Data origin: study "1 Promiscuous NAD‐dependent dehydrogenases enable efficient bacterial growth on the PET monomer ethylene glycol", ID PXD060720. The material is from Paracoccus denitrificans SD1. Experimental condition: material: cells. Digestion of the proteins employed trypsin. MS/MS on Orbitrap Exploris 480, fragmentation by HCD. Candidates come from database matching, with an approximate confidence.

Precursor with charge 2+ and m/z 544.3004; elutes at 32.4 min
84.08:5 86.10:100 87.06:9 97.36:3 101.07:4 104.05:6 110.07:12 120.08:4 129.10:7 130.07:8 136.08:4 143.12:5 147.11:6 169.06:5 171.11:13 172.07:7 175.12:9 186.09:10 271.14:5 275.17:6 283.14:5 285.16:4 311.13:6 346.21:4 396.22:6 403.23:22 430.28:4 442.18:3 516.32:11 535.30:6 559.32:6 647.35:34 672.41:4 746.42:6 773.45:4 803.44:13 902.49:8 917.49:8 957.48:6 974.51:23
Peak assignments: 84.08 imm. K-17, 86.10 imm. L/I, 87.06 imm. N, 104.05 imm. M, 129.10 y1-18, 143.12 a2, 147.11 y1, 171.11 b2, 172.07 int(GN), 186.09 int(GAG), 271.14 int(NGV), 275.17 y3, 285.16 b3, 346.21 y4, 403.23 y5, 516.32 y6, 535.30 prec-18^2, 647.35 y7, 746.42 y8, 803.44 y9, 917.49 y10, 957.48 y11-17, 974.51 y11
Candidates:
1) IGNGVMIGAGAK | 99%
Elemental formula: C46H82N14O14S
Error: +0.6 ppm
Bonds covered: 10 of 11
Species: Paracoccus denitrificans
Observed mass: 1086.586 Da